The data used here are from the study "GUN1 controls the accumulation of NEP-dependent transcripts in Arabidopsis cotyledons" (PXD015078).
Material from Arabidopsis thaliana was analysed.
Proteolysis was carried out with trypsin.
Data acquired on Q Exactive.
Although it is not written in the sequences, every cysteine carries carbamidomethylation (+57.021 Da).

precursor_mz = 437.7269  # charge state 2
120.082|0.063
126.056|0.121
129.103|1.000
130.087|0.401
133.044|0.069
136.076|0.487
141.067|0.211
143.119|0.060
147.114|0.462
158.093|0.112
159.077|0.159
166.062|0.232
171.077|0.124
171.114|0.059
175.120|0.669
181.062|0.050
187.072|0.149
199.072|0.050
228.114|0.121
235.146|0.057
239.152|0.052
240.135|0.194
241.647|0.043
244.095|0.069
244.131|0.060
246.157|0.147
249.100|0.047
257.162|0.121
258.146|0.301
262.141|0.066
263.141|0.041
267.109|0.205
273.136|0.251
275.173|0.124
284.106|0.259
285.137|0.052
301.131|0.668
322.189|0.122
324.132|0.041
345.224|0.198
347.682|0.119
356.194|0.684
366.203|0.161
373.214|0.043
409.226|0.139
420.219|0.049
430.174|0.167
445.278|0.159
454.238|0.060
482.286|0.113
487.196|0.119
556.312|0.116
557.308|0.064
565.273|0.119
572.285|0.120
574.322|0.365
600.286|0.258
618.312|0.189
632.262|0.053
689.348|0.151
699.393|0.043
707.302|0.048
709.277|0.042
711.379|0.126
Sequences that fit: {"YHEGLQK": "99%"}
PTMs: none
Theoretical neutral mass: 873.4345 Da
Cleavages seen: 6 of 6
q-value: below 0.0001
Peak annotations: y1 +K = 147.114 | y2 +Q = 275.173 | y4 +GL = 445.278 | y5 +E = 574.322 | y6 +H = 711.379 | y6++ = 356.194 | b2 +YH = 301.131 | b3 +E = 430.174 | b4 +G = 487.196 | b5 +L = 600.286 | y1-H2O = 129.103 | y1-NH3 = 130.087 | y2-H2O = 257.162 | y2-NH3 = 258.146 | y5-H2O = 556.312 | y6-NH3++ = 347.682 | a2 = 273.136 | a5 = 572.285 | int. GL-CO = 143.119 | int. EG-CO = 159.077 | int. GL = 171.114 | int. EG = 187.072 | int. HE-H2O = 249.100 | int. HE = 267.109 | int. HEG = 324.132 | immonium Y = 136.076